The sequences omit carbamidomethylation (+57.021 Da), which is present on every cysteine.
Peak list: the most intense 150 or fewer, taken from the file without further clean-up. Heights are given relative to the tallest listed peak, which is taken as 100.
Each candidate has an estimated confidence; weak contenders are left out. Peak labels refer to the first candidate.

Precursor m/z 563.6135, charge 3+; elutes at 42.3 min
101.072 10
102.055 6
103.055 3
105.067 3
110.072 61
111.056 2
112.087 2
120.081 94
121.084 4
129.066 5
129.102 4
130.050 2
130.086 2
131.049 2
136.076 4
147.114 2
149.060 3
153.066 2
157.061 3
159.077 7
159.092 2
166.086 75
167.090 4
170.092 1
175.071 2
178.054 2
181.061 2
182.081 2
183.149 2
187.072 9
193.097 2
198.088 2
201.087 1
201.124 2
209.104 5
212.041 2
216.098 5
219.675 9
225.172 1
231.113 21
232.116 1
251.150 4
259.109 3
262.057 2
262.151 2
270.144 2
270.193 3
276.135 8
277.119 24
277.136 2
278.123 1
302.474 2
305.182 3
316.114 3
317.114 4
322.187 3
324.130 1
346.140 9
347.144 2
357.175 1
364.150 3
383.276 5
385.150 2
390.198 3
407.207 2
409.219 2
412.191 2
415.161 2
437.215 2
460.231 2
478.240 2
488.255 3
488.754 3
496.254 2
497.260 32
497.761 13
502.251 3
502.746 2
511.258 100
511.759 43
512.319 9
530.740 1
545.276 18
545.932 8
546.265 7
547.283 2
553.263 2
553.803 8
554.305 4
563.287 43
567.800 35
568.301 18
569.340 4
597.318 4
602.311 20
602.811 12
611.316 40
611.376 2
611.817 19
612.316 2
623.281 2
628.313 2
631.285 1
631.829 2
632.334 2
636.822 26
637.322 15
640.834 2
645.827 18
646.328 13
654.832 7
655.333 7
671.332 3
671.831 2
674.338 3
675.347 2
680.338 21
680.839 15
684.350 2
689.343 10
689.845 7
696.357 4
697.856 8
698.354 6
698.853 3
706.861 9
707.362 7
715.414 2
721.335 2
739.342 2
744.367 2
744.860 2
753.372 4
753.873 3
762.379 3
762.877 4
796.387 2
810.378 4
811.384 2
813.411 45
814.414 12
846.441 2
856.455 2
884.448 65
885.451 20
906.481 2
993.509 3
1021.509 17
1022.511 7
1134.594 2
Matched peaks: 166.086 [y_1 +F]; 270.193 [b_2 +RL]; 383.276 [b_3 +L]; 512.319 [b_4 +E]; 569.340 [b_5 +G]; 813.411 [b_7 +ED]; 407.207 [b_7++]; 884.448 [b_8 +A]; 1021.509 [b_9 +H]; 511.258 [b_9++]; 1134.594 [b_10 +L]; 567.800 [b_10++]; 611.316 [b_11++ +S]; 654.832 [b_12++ +S]; 762.379 [b_14++ +SQ]; 276.135 [y_2-H2O]; 277.119 [y_2-NH3]; 364.150 [y_3-NH3]; 796.387 [b_7-NH3]; 502.251 [b_9-H2O++]; 502.746 [b_9-NH3++]; 602.311 [b_11-H2O++]; 645.827 [b_12-H2O++]; 689.343 [b_13-H2O++]; 753.372 [b_14-H2O++]; 856.455 [a_8]; 993.509 [a_9]; 157.061 [int(SS-H2O)]; 159.077 [int(EG-CO)]; 175.071 [int(SS)]; 187.072 [int(EG)]; 198.088 [int(SQ-H2O)]; 201.124 [int(LS)]; 209.104 [int(AH)]; 216.098 [int(SQ)]; 251.150 [int(HL)]; 316.114 [int(EGE)]; 322.187 [int(AHL)]; 324.130 [int(DAH)]; 409.219 [int(AHLS)]; 437.215 [int(DAHL)]; 101.072 [immonium Q]; 102.055 [immonium E]; 110.072 [immonium H]; 112.087 [immonium R-NH3]; 120.081 [immonium F]; 121.084 [immonium F iso1]; 167.090 [y_1 iso1]; 277.136 [y_2-H2O iso1]; 278.123 [y_2-NH3 iso1]; 511.759 [b_9++ iso1]; 568.301 [b_10++ iso1]; 602.811 [b_11-H2O++ iso1]; 611.817 [b_11++ iso1]; 612.316 [b_11++ iso2]; 646.328 [b_12-H2O++ iso1]; 655.333 [b_12++ iso1]; 689.845 [b_13-H2O++ iso1]; 753.873 [b_14-H2O++ iso1]; 762.877 [b_14++ iso1]; 814.414 [b_7 iso1]; 885.451 [b_8 iso1]; 1022.511 [b_9 iso1]
Top candidate: RLLEGEDAHLSSSQF
Probability: 99%
Mods: none
Elemental formula: C72H113N21O26
Matched intensity: 68%
Bond coverage: 11 of 14
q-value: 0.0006
Taxon: Homo sapiens
Precursor neutral mass: 1687.819 Da
Peptide ends: one end was not made by the enzyme

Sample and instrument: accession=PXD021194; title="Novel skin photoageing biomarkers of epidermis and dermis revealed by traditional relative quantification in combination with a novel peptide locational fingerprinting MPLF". Organism: Homo sapiens. Sample conditions: material: skin epidermis. Enzyme used for proteolysis: trypsin. Tandem mass spectra were obtained on Q Exactive by means of HCD fragmentation.